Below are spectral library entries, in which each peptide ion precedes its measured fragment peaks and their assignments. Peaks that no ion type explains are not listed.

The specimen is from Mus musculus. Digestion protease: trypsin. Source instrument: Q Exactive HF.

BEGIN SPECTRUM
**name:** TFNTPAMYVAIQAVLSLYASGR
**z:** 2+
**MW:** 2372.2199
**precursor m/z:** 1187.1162
m/z (Th) | Height (%) | label
:-: | :-: | :-:
141.1026 | 5.59 | int(PA-CO)
169.0971 | 33.74 | int(PA)
188.1040 | 10.13 | int(NT-CO)
198.0882 | 9.47 | int(NT-H2O)
216.0979 | 37.60 | int(NT)
221.1285 | 58.89 | a2
249.1234 | 34.42 | b2
262.1194 | 5.70 | int(FN)
270.1451 | 9.47 | int(TPA)
300.1375 | 32.01 | int(PAM)
302.1467 | 5.49 | y3-NH3
319.1721 | 12.26 | y3
363.1668 | 19.57 | b3
390.2095 | 19.69 | y4
553.2700 | 25.02 | y5
633.3071 | 15.58 | int(PAMYVA)
666.3613 | 16.93 | y6
753.3886 | 36.67 | y7
866.4739 | 41.46 | y8
1036.5801 | 48.22 | y10
1147.6180 | 16.38 | y11-NH3
1164.6355 | 41.87 | y11
1277.7052 | 31.96 | y12
1348.7587 | 100.00 | y13
1447.8126 | 32.64 | y14
1610.8760 | 51.17 | y15
END SPECTRUM
Assignment confidence: 99%